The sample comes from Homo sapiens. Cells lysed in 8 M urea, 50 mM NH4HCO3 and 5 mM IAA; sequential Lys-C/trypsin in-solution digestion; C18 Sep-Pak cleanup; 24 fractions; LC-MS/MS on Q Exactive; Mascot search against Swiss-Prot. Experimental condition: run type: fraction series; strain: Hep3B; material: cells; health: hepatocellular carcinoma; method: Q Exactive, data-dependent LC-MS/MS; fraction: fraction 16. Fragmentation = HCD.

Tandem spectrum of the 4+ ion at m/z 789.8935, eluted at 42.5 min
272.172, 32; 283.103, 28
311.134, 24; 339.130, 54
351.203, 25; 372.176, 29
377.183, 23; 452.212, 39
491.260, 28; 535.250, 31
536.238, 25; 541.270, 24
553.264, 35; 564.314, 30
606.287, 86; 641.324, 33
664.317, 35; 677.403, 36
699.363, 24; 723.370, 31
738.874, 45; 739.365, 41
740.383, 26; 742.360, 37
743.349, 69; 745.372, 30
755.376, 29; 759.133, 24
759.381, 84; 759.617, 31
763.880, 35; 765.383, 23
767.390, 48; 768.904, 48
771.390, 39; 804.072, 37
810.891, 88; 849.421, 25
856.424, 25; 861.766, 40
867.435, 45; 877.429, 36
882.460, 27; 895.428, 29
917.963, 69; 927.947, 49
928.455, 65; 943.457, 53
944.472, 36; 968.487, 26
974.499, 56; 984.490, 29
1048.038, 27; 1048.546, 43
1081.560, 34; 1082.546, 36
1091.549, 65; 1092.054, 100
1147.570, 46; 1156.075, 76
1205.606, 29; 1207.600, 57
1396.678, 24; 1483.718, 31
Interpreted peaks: 491.260 y4, 606.287 y5 +D, 743.349 y6 +H, 372.176 y6++, 856.424 y7 +I, 943.457 y8 +S, 1396.678 y13, 1483.718 y14 +S, 742.360 y14++, 810.891 y15++ +H, 867.435 y16++ +I, 917.963 y17++ +T, 974.499 y18++ +L, 1048.038 y19++ +F, 1091.549 y20++ +S, 1156.075 y21++ +E, 1205.606 y22++ +V, 804.072 y22+++, 1207.600 b23++, 1082.546 y20-H2O++, 1147.570 y21-NH3++, 1048.546 y19++ iso1, 1092.054 y20++ iso1
Sequence: (ac)-M(ox)NGTLTAVESFLTIHSGPEGLSIHDGTWK (fairly high)
Modified residues: acetylation on the N-terminus and oxidation on M1; Intensity explained: 45%; Bond coverage: 15 of 28; Protein match: Saccharopine dehydrogenase-like oxidoreductase (SCCPDH, Q8NBX0); Protein's organism: Homo sapiens; Measured neutral mass: 3155.545 Da; Order not shown by the fragments: M1-A7, G17-L21, G26-K29